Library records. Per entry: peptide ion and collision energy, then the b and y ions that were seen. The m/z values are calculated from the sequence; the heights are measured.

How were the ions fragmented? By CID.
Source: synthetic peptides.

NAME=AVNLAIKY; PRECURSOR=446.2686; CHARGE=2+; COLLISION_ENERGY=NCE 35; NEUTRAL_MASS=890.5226
# m/z	abundance	Ion
171.113	19	b(2)
182.081	68	y(1)
285.156	12	b(3)
310.176	40	y(2)
355.732	26	b(7)++
361.216	10	y(6)++
398.240	21	b(4)
410.750	4	y(7)++
423.260	33	y(3)
469.277	24	b(5)
494.297	35	y(4)
582.361	100	b(6)
607.381	12	y(5)
710.456	75	b(7)
721.424	57	y(6)

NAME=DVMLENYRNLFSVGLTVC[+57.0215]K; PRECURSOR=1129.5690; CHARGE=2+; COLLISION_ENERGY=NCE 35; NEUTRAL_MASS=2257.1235
# m/z	abundance	Ion
406.212	8	y(3)
459.227	3	b(4)
507.260	20	y(4)
568.264	3	b(9)++
588.270	2	b(5)
619.334	2	y(11)++
620.344	6	y(5)
624.806	7	b(10)++
677.365	56	y(6)
697.385	1	y(12)++
698.340	3	b(11)++
702.313	2	b(6)
741.856	4	b(12)++
776.433	16	y(7)
778.916	3	y(13)++
791.390	2	b(13)++
819.901	6	b(14)++
835.938	18	y(14)++
863.466	45	y(8)
865.376	7	b(7)
876.443	2	b(15)++
900.459	9	y(15)++
926.967	3	b(16)++
957.001	13	y(16)++
976.501	1	b(17)++
1010.534	23	y(9)
1021.477	16	b(8)
1022.521	21	y(17)++
1056.516	4	b(18)++
1072.056	78	y(18)++
1135.520	6	b(9)
1237.661	12	y(11)
1248.604	39	b(10)
1393.762	12	y(12)
1395.673	74	b(11)
1482.705	32	b(12)
1556.825	10	y(13)
1581.773	100	b(13)
1638.794	15	b(14)
1670.868	7	y(14)
1751.879	42	b(15)
1799.911	7	y(15)
1852.926	17	b(16)
1912.995	2	y(16)
1951.995	36	b(17)

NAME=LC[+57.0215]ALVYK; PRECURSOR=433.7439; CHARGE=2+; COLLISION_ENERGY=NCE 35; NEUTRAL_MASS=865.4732
# m/z	abundance	Ion
147.113	2	y(1)
274.122	29	b(2)
310.176	10	y(2)
345.159	8	b(3)
377.202	5	y(6)++
409.245	6	y(3)
458.243	3	b(4)
522.329	11	y(4)
557.312	4	b(5)
593.366	100	y(5)
720.375	4	b(6)
753.396	28	y(6)

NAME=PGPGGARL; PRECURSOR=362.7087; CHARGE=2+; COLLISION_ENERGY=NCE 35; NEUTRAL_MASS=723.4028
# m/z	abundance	Ion
155.081	13	b(2)
252.134	1	b(3)
285.672	100	y(6)++
297.161	3	b(7)++
309.156	3	b(4)
314.182	8	y(7)++
416.262	4	y(4)
473.283	6	y(5)
570.336	29	y(6)
627.357	17	y(7)

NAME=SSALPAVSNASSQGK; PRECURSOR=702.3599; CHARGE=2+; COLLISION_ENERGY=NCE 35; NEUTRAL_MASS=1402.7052
# m/z	abundance	Ion
246.108	9	b(3)
332.193	3	y(3)
359.193	19	b(4)
419.225	4	y(4)
456.245	1	b(5)
506.257	4	y(5)
523.267	38	y(11)++
527.282	3	b(6)
577.294	4	y(6)
579.809	10	y(12)++
615.328	3	y(13)++
626.351	14	b(7)
658.844	1	y(14)++
691.337	6	y(7)
713.383	1	b(8)
778.369	20	y(8)
827.426	2	b(9)
877.437	4	y(9)
898.463	3	b(10)
948.474	3	y(10)
985.495	4	b(11)
1045.527	100	y(11)
1072.527	2	b(12)
1158.611	1	y(12)
1200.585	4	b(13)

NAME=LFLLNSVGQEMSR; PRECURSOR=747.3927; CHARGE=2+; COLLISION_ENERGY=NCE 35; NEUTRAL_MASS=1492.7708
# m/z	abundance	Ion
261.160	17	b(2)
262.151	9	y(2)
374.244	31	b(3)
393.191	9	y(3)
403.695	1	y(7)++
447.211	1	y(8)++
487.328	14	b(4)
504.232	3	y(9)++
522.234	24	y(4)
560.774	6	y(10)++
601.371	13	b(5)
617.316	31	y(11)++
650.293	18	y(5)
688.403	10	b(6)
690.851	15	y(12)++
707.314	100	y(6)
787.471	15	b(7)
806.383	28	y(7)
844.493	4	b(8)
893.415	33	y(8)
972.551	9	b(9)
1007.457	68	y(9)
1101.594	6	b(10)
1120.542	30	y(10)
1232.634	14	b(11)
1233.626	19	y(11)
1319.666	4	b(12)

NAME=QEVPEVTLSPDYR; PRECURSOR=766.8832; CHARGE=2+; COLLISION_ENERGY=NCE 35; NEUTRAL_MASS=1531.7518
# m/z	abundance	Ion
258.108	59	b(2)
338.182	7	y(2)
357.177	100	b(3)
375.693	4	y(6)++
426.217	7	y(7)++
475.751	19	y(8)++
540.272	11	y(9)++
550.262	7	y(4)
588.798	37	y(10)++
637.294	7	y(5)
638.333	100	y(11)++
682.341	7	b(6)
702.854	56	y(12)++
750.378	93	y(6)
950.494	7	y(8)
983.504	7	b(9)
1080.557	7	b(10)
1176.589	96	y(10)
1275.658	15	y(11)
1358.647	4	b(12)
1404.701	22	y(12)

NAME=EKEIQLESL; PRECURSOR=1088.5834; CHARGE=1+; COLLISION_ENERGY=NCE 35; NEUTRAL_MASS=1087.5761
# m/z	abundance	Ion
387.187	5	b(3)
461.261	2	y(4)
500.271	13	b(4)
589.319	19	y(5)
628.330	22	b(5)
702.403	11	y(6)
741.414	56	b(6)
831.446	3	y(7)
870.457	100	b(7)
957.489	83	b(8)
959.541	13	y(8)

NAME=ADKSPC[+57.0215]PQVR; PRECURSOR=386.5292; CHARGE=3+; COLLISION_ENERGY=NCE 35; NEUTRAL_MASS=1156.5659
# m/z	abundance	Ion
187.071	8	b(2)
250.129	34	b(5)++
274.187	3	y(2)
330.145	85	b(6)++
378.671	4	b(7)++
402.246	5	y(3)
422.211	2	y(7)++
442.700	3	b(8)++
486.258	30	y(8)++
492.234	1	b(9)++
499.299	100	y(4)
543.772	27	y(9)++
659.329	9	y(5)

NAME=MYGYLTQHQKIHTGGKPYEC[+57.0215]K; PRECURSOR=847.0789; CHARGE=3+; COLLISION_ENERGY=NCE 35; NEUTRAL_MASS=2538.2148
# m/z	abundance	Ion
295.111	9	b(2)
307.143	18	y(2)
352.133	20	b(3)
436.186	3	y(3)
469.724	2	y(8)++
497.726	4	b(8)++
515.196	9	b(4)
520.247	4	y(9)++
561.755	1	b(9)++
588.777	28	y(10)++
599.249	6	y(4)
625.803	4	b(10)++
628.280	10	b(5)
645.319	15	y(11)++
682.345	18	b(11)++
696.302	48	y(5)
709.366	19	y(12)++
729.328	4	b(6)
750.874	60	b(12)++
773.396	17	y(13)++
801.398	30	b(13)++
824.397	18	y(6)
829.909	72	b(14)++
841.925	2	y(14)++
857.386	3	b(7)
858.420	2	b(15)++
881.419	7	y(7)
905.954	8	y(15)++
922.467	44	b(16)++
938.440	43	y(8)
956.478	92	y(16)++
970.994	6	b(17)++
994.445	18	b(8)
1013.020	74	y(17)++
1039.488	48	y(9)
1052.525	20	b(18)++
1094.552	16	y(18)++
1117.047	100	b(19)++
1123.063	70	y(19)++
1176.547	26	y(10)
1197.062	22	b(20)++
1204.594	36	y(20)++
1250.599	8	b(10)
1289.631	6	y(11)
1363.683	13	b(11)
1417.726	3	y(12)
1500.742	3	b(12)

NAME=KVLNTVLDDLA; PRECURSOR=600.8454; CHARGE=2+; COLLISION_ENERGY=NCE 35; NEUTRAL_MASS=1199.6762
# m/z	abundance	Ion
203.139	2	y(2)
318.166	2	y(3)
341.255	4	b(3)
433.193	5	y(4)
442.266	3	b(8)++
455.298	5	b(4)
499.779	29	b(9)++
546.277	20	y(5)
556.345	100	b(5)
645.345	3	y(6)
655.414	24	b(6)
746.393	4	y(7)
768.498	21	b(7)
860.436	6	y(8)
883.525	10	b(8)
973.520	3	y(9)
998.552	49	b(9)
1072.589	8	y(10)
1111.636	2	b(10)

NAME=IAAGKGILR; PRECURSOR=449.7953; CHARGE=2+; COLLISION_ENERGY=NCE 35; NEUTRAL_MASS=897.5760
# m/z	abundance	Ion
175.119	14	y(1)
185.128	14	b(2)
256.166	5	b(3)
288.203	6	y(2)
293.705	5	y(5)++
313.187	4	b(4)
322.216	8	y(6)++
357.735	100	y(7)++
362.739	2	b(8)++
393.253	77	y(8)++
401.287	4	y(3)
441.282	30	b(5)
458.309	38	y(4)
498.303	3	b(6)
586.404	10	y(5)
611.388	2	b(7)
643.425	23	y(6)
714.462	37	y(7)
724.472	5	b(8)
785.499	6	y(8)

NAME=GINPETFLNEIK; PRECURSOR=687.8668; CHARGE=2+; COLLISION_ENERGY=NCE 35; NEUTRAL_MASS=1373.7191
# m/z	abundance	Ion
260.197	2	y(2)
285.156	13	b(3)
389.239	2	y(3)
503.282	9	y(4)
511.251	2	b(5)
545.793	24	y(9)++
602.814	100	y(10)++
612.299	3	b(6)
616.366	7	y(5)
659.356	1	y(11)++
759.367	2	b(7)
763.435	8	y(6)
864.483	8	y(7)
872.451	4	b(8)
986.494	1	b(9)
993.525	3	y(8)
1090.578	66	y(9)
1115.537	2	b(10)
1204.621	7	y(10)
1228.621	3	b(11)